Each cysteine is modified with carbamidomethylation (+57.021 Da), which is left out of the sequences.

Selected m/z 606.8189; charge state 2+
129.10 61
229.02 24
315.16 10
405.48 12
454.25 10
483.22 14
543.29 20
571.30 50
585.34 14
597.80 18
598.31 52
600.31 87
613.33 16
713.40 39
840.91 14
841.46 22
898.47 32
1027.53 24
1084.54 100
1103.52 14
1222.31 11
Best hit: KGEGQLGPAERA
Certainty: 99%
Next best: none close
Elemental formula: C50H85N17O18
Precursor error: -2.1 ppm
Share of listed intensity explained: 68%
Protein: Elongation factor 2 (EEF2, P13639)
Species: Homo sapiens
Measured neutral mass: 1211.623 Da
Assignments: {"y5+": 543.29, "y6+": 600.31, "y7+": 713.40, "y8+": 841.46, "y9+": 898.47, "y10+": 1027.53, "y11+": 1084.54, "b3+": 315.16, "b6+": 613.33, "b5-NH3+": 483.22, "a6+": 585.34, "precursor-NH3++": 598.31, "internal-PAER": 454.25}

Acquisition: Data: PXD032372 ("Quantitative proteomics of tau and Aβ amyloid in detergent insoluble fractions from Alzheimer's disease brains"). The sample is from Homo sapiens. Conditions of this sample: material: frontal cortex; clinical group: Alzheimer's disease. Peptides were generated by digestion with Lys-N. The instrument was Orbitrap Eclipse, and the fragmentation method was HCD.